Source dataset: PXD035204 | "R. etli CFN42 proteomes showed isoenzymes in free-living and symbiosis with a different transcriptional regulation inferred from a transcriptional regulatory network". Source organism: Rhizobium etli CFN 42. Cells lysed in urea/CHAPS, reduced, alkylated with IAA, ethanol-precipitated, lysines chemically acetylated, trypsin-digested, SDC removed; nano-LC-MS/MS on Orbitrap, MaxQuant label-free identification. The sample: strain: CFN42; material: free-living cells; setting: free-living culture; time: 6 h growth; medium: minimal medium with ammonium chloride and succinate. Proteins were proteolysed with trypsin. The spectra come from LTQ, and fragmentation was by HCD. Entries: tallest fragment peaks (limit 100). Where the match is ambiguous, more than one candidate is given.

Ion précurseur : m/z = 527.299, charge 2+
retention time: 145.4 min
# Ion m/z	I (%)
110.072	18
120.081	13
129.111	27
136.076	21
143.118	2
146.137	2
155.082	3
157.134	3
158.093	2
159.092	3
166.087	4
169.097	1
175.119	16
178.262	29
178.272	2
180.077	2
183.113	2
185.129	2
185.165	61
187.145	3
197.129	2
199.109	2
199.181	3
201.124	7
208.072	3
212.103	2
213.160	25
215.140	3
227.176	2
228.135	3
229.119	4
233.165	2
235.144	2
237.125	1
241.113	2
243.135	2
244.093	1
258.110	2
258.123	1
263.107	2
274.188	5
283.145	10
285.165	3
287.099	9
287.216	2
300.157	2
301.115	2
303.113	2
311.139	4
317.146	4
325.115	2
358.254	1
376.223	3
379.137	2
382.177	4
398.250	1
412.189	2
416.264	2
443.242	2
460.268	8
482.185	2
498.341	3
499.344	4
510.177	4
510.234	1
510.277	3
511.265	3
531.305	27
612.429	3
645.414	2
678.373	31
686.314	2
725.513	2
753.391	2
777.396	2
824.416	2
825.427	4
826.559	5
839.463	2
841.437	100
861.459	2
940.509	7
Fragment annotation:
y1 +R 175.12
y2 +V 274.19
y3 +W 460.27
y4 +A 531.31
y5 +F 678.37
y6 +Y 841.44
y7 +V 940.51
b2 +LV 213.16
b3 +Y 376.22
y1-NH3 158.09
y3-NH3 443.24
y6-NH3 824.42
a2 185.17
internal AW 258.12
internal YF-CO 283.15
internal YF 311.14
internal YFA 382.18
imm F 120.08
imm Y 136.08
imm W 159.09
Possible sequences:
  LVYFAWVR (99%)
Molecular formula: C54H76N12O10
Cleavages seen: 7 of 7
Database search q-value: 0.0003
Taxon: Rhizobium etli
Observed mass: 1052.583 Da
Residues the ladder does not order: none